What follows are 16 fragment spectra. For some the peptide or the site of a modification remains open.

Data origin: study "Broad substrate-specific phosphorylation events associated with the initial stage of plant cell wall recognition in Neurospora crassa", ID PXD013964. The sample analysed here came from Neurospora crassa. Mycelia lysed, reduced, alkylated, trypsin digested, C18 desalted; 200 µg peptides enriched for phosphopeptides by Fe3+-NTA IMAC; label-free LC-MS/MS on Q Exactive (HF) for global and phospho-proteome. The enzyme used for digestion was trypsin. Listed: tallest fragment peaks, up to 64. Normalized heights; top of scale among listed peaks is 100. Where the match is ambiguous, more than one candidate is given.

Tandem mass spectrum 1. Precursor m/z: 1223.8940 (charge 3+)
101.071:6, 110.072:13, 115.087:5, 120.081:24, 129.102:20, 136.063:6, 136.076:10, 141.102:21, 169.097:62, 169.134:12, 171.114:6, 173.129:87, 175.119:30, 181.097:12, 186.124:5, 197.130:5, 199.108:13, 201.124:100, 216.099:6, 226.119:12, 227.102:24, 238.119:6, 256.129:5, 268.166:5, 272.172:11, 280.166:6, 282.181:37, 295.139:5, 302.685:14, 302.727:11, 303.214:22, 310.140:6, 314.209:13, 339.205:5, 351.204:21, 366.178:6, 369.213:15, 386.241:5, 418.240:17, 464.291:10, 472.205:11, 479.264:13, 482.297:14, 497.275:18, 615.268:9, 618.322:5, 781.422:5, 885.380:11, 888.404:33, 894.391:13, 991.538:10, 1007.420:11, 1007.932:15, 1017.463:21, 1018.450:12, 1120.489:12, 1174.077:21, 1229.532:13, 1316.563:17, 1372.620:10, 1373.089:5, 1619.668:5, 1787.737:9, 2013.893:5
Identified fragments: 101.071 = immonium Q, 129.102 = y1-H2O, 141.102 = int(PA-CO), 169.097 = int(PA), 169.134 = int(PV-CO), 171.114 = int(VA), 173.129 = a2, 197.130 = int(PV), 199.108 = int(PE-CO), 201.124 = b2, 216.099 = int(SQ), 226.119 = int(QP), 227.102 = int(PE), 238.119 = int(PAS-H2O), 256.129 = int(PAS), 268.166 = int(PVA), 282.181 = int(LPA), 303.214 = y2, 314.209 = b3, 339.205 = int(PVAA), 369.213 = int(PALS), 418.240 = y3, 464.291 = b5-H2O, 472.205 = int(PASTD), 482.297 = b5, 497.275 = int(PALSQ), 615.268 = y10^2+, 885.380 = y16-H2O^2+, 888.404 = y7, 894.391 = y16^2+, 1007.420 = y18^2+, 1017.463 = y8, 1120.489 = y20^2+, 1229.532 = y10, 1316.563 = y11, 1373.089 = y25-H2O^2+, 1619.668 = y14, 1787.737 = y16
ID: SLLPALSQPVAATT(+79.97)PEPEPASTDSPDEPEEDDRK
Chance of being right: 55%
Could also be: SLLPALS(+79.97)QPVAATTPEPEPASTDSPDEPEEDDRK (confidence 20%); SLLPALSQPVAAT(+79.97)TPEPEPASTDSPDEPEEDDRK (confidence 15%)
These differ only in where the modification sits.

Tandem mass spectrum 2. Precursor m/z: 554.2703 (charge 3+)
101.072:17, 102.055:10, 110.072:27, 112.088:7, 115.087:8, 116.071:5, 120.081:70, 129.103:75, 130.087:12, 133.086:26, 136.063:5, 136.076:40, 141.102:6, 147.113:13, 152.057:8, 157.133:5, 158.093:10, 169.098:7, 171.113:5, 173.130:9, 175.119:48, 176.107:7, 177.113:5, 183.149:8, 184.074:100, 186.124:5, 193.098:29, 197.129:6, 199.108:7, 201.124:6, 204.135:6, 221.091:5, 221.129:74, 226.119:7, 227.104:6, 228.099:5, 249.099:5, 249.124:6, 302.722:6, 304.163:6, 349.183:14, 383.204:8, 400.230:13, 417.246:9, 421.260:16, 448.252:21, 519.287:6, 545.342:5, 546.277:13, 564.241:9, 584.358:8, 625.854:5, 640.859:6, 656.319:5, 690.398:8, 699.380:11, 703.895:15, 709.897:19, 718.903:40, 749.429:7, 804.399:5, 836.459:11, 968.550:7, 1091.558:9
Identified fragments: 102.055 = immonium E, 112.088 = immonium R-NH3, 120.081 = immonium F, 129.103 = b2^2+, 158.093 = y1-NH3, 175.119 = y1, 349.183 = y3, 448.252 = y4
ID: KKFDPETS(+79.97)SIVSSR
Chance of being right: 35%
Could also be: KKFDPETSS(+79.97)IVSSR (confidence 30%); KKFDPET(+79.97)SSIVSSR (confidence 20%)
These differ only in where the modification sits.

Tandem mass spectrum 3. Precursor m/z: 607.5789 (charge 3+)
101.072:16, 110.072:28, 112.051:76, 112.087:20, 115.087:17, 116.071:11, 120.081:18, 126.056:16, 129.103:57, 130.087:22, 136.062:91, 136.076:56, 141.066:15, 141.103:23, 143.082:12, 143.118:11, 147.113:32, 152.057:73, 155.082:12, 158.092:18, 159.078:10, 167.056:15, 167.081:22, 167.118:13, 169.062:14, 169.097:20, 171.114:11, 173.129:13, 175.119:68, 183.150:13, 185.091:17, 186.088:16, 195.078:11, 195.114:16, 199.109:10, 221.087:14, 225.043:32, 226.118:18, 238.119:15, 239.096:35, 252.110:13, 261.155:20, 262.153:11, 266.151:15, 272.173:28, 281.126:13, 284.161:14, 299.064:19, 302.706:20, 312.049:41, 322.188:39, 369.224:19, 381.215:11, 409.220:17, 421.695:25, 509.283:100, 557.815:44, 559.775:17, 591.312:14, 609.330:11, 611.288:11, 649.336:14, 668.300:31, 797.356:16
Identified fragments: 101.072 = immonium Q, 110.072 = immonium H, 112.087 = immonium R-NH3, 120.081 = immonium F, 158.092 = y1-NH3, 175.119 = y1, 252.110 = b3, 262.153 = y2, 409.220 = y3, 611.288 = y5, 668.300 = y6
ID: GGHFSTDS(+79.97)VGQGSDFSR
Chance of being right: 45%
Could also be: GGHFS(+79.97)TDSVGQGSDFSR (confidence 25%); GGHFST(+79.97)DSVGQGSDFSR (confidence 15%)
These differ only in where the modification sits.

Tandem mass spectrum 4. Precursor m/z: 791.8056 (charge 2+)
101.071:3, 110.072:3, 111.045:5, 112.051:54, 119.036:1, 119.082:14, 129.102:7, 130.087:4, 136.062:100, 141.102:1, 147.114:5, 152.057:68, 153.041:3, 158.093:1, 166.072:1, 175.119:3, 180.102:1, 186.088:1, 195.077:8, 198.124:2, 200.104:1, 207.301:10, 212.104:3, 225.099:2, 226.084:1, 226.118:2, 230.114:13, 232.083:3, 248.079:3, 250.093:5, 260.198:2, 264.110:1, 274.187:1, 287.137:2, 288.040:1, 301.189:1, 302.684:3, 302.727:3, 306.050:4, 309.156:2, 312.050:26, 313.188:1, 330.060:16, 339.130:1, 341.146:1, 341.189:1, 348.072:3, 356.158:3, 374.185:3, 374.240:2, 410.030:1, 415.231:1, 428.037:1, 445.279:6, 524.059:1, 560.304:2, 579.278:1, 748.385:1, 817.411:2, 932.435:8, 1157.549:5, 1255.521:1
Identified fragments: 101.071 = immonium Q, 129.102 = y1-H2O, 130.087 = y1-NH3, 147.114 = y1, 212.104 = b2-H2O, 230.114 = b2, 260.198 = y2, 287.137 = b3, 356.158 = b4-H3PO4, 374.240 = y3, 445.279 = y4, 560.304 = y5, 748.385 = y7, 817.411 = y8-H3PO4, 932.435 = y9-H3PO4, 1255.521 = y12-H3PO4
ID: TQGS(+79.97)VDS(+79.97)STDANLK
Chance of being right: 85%
Could also be: none close
Monoisotopic mass: 1581.5961 Da; Matched intensity: 14%; Order not fixed by the main ion series: T1-Q2, S4-S7, S8-T9

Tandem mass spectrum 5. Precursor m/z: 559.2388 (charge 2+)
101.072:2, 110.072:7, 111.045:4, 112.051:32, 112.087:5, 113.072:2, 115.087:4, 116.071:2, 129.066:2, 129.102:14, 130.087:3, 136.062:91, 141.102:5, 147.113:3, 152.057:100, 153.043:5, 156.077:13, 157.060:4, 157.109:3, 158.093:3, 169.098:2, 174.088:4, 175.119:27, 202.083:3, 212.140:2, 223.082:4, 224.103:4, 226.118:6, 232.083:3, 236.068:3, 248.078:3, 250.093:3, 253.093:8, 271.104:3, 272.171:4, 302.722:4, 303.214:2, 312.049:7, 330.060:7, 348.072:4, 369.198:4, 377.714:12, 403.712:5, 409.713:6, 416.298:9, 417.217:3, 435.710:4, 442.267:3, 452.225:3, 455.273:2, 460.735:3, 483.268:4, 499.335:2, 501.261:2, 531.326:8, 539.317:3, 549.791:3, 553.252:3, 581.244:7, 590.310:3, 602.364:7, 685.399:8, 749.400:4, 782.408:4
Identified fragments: 112.087 = immonium R-NH3, 157.109 = y1-H2O, 158.093 = y1-NH3, 174.088 = a2, 175.119 = y1, 202.083 = b2, 271.104 = b3-H3PO4, 303.214 = y2, 409.713 = y7-H3PO4^2+, 416.298 = y3, 531.326 = y4, 602.364 = y5, 685.399 = y6-CH4SO, 749.400 = y6
ID: NSS(+79.97)M(+15.99)ADLKR
Chance of being right: 90%
Could also be: none close
Monoisotopic mass: 1116.4635 Da; Matched intensity: 18%; Order not fixed by the main ion series: N1-S2

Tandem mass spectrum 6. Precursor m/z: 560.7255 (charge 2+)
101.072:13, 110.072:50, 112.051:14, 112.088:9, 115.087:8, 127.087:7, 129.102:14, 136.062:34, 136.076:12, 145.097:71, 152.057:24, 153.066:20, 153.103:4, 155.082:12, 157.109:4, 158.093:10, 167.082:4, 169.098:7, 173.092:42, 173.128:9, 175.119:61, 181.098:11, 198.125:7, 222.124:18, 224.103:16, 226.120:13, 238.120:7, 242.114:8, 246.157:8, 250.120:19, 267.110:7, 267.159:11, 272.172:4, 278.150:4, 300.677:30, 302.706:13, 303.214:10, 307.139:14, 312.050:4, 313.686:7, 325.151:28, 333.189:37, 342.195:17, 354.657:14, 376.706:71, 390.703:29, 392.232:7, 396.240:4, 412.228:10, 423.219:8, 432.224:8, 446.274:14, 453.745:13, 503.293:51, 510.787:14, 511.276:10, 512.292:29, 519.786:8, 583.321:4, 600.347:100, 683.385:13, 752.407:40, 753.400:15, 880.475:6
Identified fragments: 112.088 = immonium R-NH3, 145.097 = a2, 155.082 = b2-H2O, 157.109 = y1-H2O, 158.093 = y1-NH3, 173.092 = b2, 175.119 = y1, 242.114 = b3-H3PO4, 246.157 = y2, 300.677 = y6^2+, 333.189 = y3, 342.195 = y7-H3PO4^2+, 446.274 = y4, 503.293 = y5, 583.321 = y6-NH3, 600.347 = y6, 683.385 = y7-H3PO4
ID: TAS(+79.97)T(+79.97)PGLSAR
Chance of being right: 70%
Could also be: T(+79.97)AST(+79.97)PGLSAR (confidence 30%)
These differ only in where the modification sits.

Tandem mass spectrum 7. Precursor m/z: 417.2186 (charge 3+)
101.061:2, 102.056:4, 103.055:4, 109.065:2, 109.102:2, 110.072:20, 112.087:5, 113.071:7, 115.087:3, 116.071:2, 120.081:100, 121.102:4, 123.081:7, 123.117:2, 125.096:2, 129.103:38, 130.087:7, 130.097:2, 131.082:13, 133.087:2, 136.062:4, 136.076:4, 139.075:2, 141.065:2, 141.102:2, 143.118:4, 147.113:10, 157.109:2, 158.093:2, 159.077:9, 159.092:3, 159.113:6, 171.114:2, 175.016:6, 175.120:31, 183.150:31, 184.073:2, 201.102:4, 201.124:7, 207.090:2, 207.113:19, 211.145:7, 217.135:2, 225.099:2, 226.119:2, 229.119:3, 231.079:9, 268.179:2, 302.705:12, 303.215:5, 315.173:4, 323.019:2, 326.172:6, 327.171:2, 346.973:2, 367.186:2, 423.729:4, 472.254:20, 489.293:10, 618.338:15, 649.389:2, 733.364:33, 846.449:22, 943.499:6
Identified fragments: 102.056 = immonium E, 112.087 = immonium R-NH3, 120.081 = immonium F, 131.082 = a2, 141.065 = b2-H2O, 157.109 = y1-H2O, 158.093 = y1-NH3, 159.077 = b2, 159.092 = immonium W, 175.120 = y1, 183.150 = int(PL-CO), 201.124 = int(LD-CO), 211.145 = int(PL), 229.119 = int(LD), 303.215 = y2, 315.173 = y7^3+, 326.172 = int(PLD), 367.186 = y5^2+, 423.729 = y6^2+, 472.254 = y7^2+, 489.293 = y3, 618.338 = y4, 733.364 = y5, 846.449 = y6, 943.499 = y7
ID: ASFPLDEWKR with an M+1 precursor
Chance of being right: 90%
Could also be: none close
Monoisotopic mass: 1247.6299 Da; Matched intensity: 63%; Order not fixed by the main ion series: A1-S2

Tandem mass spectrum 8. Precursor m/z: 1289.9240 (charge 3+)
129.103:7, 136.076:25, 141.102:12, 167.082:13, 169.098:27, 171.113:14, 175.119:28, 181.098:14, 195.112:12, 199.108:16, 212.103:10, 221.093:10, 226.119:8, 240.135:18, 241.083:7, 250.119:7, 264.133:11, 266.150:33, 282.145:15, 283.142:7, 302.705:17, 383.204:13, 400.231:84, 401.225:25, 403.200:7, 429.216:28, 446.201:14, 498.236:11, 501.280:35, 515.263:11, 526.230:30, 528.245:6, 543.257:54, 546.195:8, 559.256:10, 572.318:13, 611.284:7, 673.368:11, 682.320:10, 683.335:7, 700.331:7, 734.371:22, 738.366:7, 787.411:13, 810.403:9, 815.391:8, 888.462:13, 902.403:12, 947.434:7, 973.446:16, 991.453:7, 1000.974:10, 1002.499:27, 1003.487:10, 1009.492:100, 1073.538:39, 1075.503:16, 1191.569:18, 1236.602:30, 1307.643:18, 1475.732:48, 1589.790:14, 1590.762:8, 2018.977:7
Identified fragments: 136.076 = immonium Y, 141.102 = int(AP-CO), 169.098 = int(AP), 171.113 = int(PT-CO), 175.119 = y1, 181.098 = int(PT-H2O), 195.112 = int(PP), 199.108 = int(PT), 212.103 = int(NP), 221.093 = b2, 226.119 = int(PQ), 240.135 = int(PAA), 264.133 = a3, 266.150 = int(PPA), 283.142 = int(NPA), 383.204 = y3-NH3, 400.231 = y3, 403.200 = int(PAAY), 429.216 = int(PPAY), 501.280 = y4, 543.257 = int(PPAYN), 559.256 = b6-H3PO4, 572.318 = y5, 673.368 = y6, 738.366 = y14^2+, 787.411 = y7, 888.462 = y8, 991.453 = b10-H3PO4, 1000.974 = y19-NH3^2+, 1002.499 = y9, 1009.492 = y19^2+, 1073.538 = y10, 1236.602 = y11, 1307.643 = y12, 1475.732 = y14, 1589.790 = y15
ID: YGAPTS(+79.97)PTYAPTPTTYTPPAYNPAAYANTNTATPQR
Chance of being right: 55%
Could also be: YGAPTSPTYAPT(+79.97)PTTYTPPAYNPAAYANTNTATPQR (confidence 10%); YGAPT(+79.97)SPTYAPTPTTYTPPAYNPAAYANTNTATPQR (confidence 10%); YGAPTSPT(+79.97)YAPTPTTYTPPAYNPAAYANTNTATPQR (confidence 5%)
These differ only in where the modification sits.

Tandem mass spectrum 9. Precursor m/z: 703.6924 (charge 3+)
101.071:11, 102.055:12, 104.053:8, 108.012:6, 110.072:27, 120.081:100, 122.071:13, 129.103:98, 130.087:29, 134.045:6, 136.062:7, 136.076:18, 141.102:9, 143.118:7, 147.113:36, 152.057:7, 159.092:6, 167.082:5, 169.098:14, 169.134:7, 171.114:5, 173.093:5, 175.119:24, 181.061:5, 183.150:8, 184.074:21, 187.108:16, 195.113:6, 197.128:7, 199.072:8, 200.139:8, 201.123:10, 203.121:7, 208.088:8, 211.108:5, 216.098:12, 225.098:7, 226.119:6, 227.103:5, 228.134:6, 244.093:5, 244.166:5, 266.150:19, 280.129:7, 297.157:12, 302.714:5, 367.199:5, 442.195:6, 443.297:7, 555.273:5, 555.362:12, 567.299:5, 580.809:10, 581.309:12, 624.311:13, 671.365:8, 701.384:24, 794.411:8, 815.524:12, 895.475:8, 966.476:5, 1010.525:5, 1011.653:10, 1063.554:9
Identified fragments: 101.071 = immonium Q, 102.055 = immonium E, 129.103 = y1-H2O, 130.087 = y1-NH3, 147.113 = y1, 701.384 = y6, 1010.525 = b9-H3PO4
ID: KRES(+79.97)VIEADATKPESQIK
Chance of being right: 45%
Could also be: KRESVIEADAT(+79.97)KPESQIK (confidence 15%)
These differ only in where the modification sits.

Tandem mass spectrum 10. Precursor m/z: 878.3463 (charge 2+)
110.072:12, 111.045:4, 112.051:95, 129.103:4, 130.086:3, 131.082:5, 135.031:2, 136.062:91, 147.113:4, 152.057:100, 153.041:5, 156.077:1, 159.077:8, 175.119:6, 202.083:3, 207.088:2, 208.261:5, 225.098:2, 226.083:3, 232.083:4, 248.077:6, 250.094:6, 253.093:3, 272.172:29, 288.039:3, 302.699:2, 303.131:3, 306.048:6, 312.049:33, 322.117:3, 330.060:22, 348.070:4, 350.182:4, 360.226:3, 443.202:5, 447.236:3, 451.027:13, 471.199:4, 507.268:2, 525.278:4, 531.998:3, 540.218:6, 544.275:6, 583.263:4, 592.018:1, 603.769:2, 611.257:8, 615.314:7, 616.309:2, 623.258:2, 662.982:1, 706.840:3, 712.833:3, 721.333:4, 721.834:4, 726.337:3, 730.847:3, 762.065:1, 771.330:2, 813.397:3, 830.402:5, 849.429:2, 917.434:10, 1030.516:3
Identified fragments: 129.103 = y1-H2O, 130.086 = y1-NH3, 131.082 = a2, 147.113 = y1, 159.077 = b2, 360.226 = y3, 544.275 = y5-H3PO4, 615.314 = y6-H3PO4, 830.402 = y8-H3PO4, 917.434 = y9-H3PO4, 1030.516 = y10-H3PO4
ID: SASNT(+79.97)SLSSQAS(+79.97)DNVK
Chance of being right: 30%
Could also be: SASNTS(+79.97)LSSQAS(+79.97)DNVK (confidence 25%); SAS(+79.97)NTSLSSQAS(+79.97)DNVK (confidence 25%)
These differ only in where the modification sits.

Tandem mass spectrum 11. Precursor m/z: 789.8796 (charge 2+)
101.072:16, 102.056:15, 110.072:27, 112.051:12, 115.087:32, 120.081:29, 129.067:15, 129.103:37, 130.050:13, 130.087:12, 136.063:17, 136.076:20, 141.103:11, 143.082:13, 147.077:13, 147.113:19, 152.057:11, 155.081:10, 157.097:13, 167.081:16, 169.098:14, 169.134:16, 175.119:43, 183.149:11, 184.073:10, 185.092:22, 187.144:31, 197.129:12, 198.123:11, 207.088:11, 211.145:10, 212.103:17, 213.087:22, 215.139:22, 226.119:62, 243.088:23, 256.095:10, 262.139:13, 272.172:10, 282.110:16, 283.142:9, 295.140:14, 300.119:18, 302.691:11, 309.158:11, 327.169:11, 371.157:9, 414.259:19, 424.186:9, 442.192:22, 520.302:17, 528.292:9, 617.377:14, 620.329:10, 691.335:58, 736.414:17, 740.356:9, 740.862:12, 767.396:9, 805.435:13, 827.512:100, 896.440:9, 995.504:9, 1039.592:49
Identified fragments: 115.087 = a2, 143.082 = b2, 175.119 = y1, 226.119 = b3-H3PO4, 327.169 = b4-H3PO4, 414.259 = y7^2+, 442.192 = b5-H3PO4, 520.302 = y9^2+, 617.377 = y5, 827.512 = y7, 1039.592 = y9
ID: AAT(+79.97)TDPDPISNIKR
Chance of being right: 65%
Could also be: AATT(+79.97)DPDPISNIKR (confidence 30%)
These differ only in where the modification sits.

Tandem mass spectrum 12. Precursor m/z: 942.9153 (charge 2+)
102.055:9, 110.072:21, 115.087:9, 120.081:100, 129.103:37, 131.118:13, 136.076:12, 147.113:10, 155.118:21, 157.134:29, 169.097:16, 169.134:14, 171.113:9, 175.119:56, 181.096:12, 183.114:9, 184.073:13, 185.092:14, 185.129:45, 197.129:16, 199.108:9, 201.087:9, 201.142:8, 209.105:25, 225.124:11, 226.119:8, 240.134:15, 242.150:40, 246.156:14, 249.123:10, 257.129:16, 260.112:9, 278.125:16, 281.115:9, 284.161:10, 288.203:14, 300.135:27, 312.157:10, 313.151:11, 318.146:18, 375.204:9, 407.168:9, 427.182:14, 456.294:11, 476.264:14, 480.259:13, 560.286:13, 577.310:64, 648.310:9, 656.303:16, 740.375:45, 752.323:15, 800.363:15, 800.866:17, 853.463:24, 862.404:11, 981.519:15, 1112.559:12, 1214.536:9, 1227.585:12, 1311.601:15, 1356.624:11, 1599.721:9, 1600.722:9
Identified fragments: 102.055 = immonium E, 120.081 = immonium F, 136.076 = immonium Y, 175.119 = y1, 249.123 = b2, 318.146 = b3-H3PO4, 480.259 = y4, 560.286 = y5-NH3, 577.310 = y5, 740.375 = y6, 853.463 = y7, 981.519 = y8, 1112.559 = y9, 1227.585 = y10, 1356.624 = y11
ID: FTS(+79.97)IEDMQIYPASFR
Chance of being right: 95%
Could also be: none close
Monoisotopic mass: 1883.8165 Da; Matched intensity: 36%; Order not fixed by the main ion series: F1-T2, S3-I4, A12-F14

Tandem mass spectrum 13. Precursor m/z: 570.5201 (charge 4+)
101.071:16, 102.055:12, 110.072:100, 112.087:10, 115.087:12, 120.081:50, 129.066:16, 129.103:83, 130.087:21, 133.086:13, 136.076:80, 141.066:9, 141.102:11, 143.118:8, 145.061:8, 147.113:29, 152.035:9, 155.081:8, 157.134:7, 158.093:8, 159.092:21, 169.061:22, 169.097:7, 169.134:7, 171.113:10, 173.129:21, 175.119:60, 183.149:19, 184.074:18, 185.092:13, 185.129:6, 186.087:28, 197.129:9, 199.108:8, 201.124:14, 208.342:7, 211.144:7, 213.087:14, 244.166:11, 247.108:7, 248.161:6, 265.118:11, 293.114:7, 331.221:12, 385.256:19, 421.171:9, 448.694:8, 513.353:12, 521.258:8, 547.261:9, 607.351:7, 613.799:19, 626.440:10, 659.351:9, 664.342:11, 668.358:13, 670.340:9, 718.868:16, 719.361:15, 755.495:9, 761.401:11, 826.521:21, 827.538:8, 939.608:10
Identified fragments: 101.071 = immonium Q, 102.055 = immonium E, 110.072 = immonium H, 112.087 = immonium R-NH3, 136.076 = immonium Y, 145.061 = b2, 158.093 = y1-NH3, 175.119 = y1, 331.221 = y2, 521.258 = y8^2+, 547.261 = b5-H3PO4, 613.799 = y10^2+, 670.340 = y11^2+, 718.868 = y12^2+
ID: SGYRT(+79.97)PTPLGQHIEESDRR
Chance of being right: 60%
Could also be: SGYRTPT(+79.97)PLGQHIEESDRR (confidence 20%); S(+79.97)GYRTPTPLGQHIEESDRR (confidence 5%)
These differ only in where the modification sits.

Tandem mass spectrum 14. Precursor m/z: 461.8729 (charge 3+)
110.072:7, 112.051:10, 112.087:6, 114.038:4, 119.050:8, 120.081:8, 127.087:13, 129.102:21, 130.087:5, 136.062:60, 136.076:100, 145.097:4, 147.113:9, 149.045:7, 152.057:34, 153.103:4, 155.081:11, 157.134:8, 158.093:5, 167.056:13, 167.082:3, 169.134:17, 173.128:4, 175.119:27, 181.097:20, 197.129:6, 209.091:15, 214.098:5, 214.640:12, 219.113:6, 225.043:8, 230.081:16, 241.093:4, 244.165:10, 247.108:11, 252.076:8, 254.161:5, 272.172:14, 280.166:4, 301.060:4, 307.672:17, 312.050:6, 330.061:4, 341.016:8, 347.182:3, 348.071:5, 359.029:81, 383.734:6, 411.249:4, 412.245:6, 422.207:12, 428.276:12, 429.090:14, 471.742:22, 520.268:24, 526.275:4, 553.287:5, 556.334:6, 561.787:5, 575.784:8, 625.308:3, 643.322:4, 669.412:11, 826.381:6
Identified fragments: 112.087 = immonium R-NH3, 136.076 = immonium Y, 158.093 = y1-NH3, 175.119 = y1, 214.640 = y3^2+, 247.108 = b2-H3PO4, 254.161 = y2-H2O, 272.172 = y2, 307.672 = y5^2+, 347.182 = y9^3+, 411.249 = y3-NH3, 422.207 = y7^2+, 428.276 = y3, 471.742 = y8^2+, 520.268 = y9^2+, 526.275 = y4-NH3, 561.787 = y10-H3PO4^2+, 826.381 = y7-NH3
ID: YT(+79.97)PVNDADRPR
Chance of being right: 99%
Could also be: none close
Monoisotopic mass: 1382.5980 Da; Matched intensity: 35%; Order not fixed by the main ion series: Y1-T2, N5-D6, A7-D8

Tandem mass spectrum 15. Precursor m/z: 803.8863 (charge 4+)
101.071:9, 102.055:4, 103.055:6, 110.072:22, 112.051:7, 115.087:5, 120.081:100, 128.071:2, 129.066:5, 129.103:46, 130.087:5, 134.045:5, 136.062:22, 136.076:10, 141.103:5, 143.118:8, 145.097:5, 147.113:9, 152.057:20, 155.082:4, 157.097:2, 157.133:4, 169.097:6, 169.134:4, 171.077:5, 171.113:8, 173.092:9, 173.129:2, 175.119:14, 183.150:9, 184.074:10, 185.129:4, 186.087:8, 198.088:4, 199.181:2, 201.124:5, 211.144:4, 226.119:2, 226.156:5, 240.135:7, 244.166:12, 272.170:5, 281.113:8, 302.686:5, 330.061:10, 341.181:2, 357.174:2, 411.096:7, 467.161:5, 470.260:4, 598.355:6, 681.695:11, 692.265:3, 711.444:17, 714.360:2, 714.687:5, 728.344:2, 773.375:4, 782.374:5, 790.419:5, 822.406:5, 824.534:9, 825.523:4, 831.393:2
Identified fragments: 101.071 = immonium Q, 110.072 = immonium H, 129.103 = y1-H2O, 130.087 = y1-NH3, 141.103 = b3-H2O^2+, 147.113 = y1, 157.097 = y3-H3PO4^2+, 226.156 = y2-H2O, 244.166 = y2, 598.355 = b6, 692.265 = y6, 711.444 = b7, 790.419 = y8-H3PO4, 824.534 = b8
ID: KLGLDAILGQSSTAVSNTDGKTS(+79.97)PVGSHS(+79.97)PK
Chance of being right: 30%
Could also be: KLGLDAILGQSSTAVSNTDGKTS(+79.97)PVGS(+79.97)HSPK (confidence 10%); KLGLDAILGQSSTAVSNTDGKT(+79.97)SPVGSHS(+79.97)PK (confidence 10%); KLGLDAILGQSSTAVS(+79.97)NTDGKTSPVGSHS(+79.97)PK (confidence 5%)
These differ only in where the modification sits.

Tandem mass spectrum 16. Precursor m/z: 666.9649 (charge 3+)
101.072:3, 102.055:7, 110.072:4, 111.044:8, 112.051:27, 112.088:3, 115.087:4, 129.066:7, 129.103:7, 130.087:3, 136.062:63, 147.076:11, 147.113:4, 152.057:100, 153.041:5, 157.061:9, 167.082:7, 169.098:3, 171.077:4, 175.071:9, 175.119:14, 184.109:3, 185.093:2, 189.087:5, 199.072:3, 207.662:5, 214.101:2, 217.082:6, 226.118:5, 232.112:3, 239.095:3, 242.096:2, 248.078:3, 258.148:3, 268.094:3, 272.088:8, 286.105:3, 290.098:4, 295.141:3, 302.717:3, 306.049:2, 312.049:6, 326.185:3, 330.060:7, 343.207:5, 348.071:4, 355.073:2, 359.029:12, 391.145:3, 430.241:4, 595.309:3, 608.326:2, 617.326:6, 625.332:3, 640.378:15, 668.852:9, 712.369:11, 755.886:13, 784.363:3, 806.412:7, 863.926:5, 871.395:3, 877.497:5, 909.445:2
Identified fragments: 102.055 = immonium E, 112.088 = immonium R-NH3, 147.076 = a2, 157.061 = b2-H2O, 175.071 = b2, 175.119 = y1, 272.088 = b3-H2O, 290.098 = b3, 326.185 = y3-NH3, 343.207 = y3, 391.145 = b4, 430.241 = y4, 625.332 = y12-H3PO4^2+, 640.378 = y6, 668.852 = y13-H3PO4^2+, 712.369 = y14-H3PO4^2+, 755.886 = y15-H3PO4^2+, 806.412 = y16-H3PO4^2+, 863.926 = y17-H3PO4^2+
ID: SSDTSSSSERPAS(+79.97)PLSPAR
Chance of being right: 98%
Could also be: none close
Monoisotopic mass: 1997.8691 Da; Matched intensity: 28%; Order not fixed by the main ion series: S5-S13, P14-L15, P17-A18